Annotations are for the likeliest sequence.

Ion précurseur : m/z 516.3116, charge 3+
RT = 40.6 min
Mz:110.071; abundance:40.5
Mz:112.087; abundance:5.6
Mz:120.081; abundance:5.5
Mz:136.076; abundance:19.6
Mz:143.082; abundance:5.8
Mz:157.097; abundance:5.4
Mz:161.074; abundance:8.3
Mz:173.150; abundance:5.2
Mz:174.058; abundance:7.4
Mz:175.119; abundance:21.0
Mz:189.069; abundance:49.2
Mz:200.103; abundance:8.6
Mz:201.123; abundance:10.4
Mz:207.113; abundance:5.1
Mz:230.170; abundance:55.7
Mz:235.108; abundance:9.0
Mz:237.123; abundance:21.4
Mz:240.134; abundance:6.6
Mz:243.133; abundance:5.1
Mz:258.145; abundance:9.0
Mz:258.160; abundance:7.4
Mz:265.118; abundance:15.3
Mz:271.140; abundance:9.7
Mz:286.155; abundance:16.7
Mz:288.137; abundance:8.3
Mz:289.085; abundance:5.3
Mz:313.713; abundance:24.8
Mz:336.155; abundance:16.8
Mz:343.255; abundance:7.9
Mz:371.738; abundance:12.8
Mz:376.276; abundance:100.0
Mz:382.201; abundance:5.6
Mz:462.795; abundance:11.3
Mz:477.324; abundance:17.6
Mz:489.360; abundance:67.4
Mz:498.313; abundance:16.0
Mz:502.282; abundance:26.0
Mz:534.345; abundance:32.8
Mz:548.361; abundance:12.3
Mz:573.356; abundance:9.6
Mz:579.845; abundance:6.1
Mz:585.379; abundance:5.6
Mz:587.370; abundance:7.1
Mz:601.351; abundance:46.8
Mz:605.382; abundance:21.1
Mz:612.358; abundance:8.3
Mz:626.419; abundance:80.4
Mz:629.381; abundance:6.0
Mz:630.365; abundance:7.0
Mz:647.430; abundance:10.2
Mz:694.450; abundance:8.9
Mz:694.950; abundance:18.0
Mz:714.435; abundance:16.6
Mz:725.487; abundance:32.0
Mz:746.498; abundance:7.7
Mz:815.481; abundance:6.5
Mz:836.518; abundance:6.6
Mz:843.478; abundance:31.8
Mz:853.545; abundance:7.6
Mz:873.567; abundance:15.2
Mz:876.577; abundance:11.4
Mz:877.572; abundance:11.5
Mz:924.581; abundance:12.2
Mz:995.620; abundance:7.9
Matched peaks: 376.276: y(1) +K[TMT6plex]; 477.324: y(2) +T; 534.345: y(3) +G; 605.382: y(4) +A; 502.282: b(3) +[TMT6plex]-SGQ; 601.351: b(4) +V; 714.435: b(5) +L; 843.478: b(6) +E; 587.370: y(4)-18; 815.481: y(6)-18; 573.356: a(4); 230.170: tag ion
Top hit: [TMT6plex]-SGQVLEVAGTK[TMT6plex] [99%]
Modified residues: a TMT 6/10/11-plex tag on the N-terminus and a TMT 6/10/11-plex tag on K11
Molecular formula: C62[13C]8H121N15[15N]2O21
Precursor error: -0.1 ppm
Bond coverage: 8 of 10
Protein's organism: Mus musculus
Neutral mass: 1545.913 Da

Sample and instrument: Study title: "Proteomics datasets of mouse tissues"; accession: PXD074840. The sample derives from Mus musculus. Conditions of this sample: strain: C57BL/6N; sex: male and female mixed in TMT set. Digestion: trypsin. Fragmentation was carried out by HCD, with Orbitrap Exploris 240 as the instrument.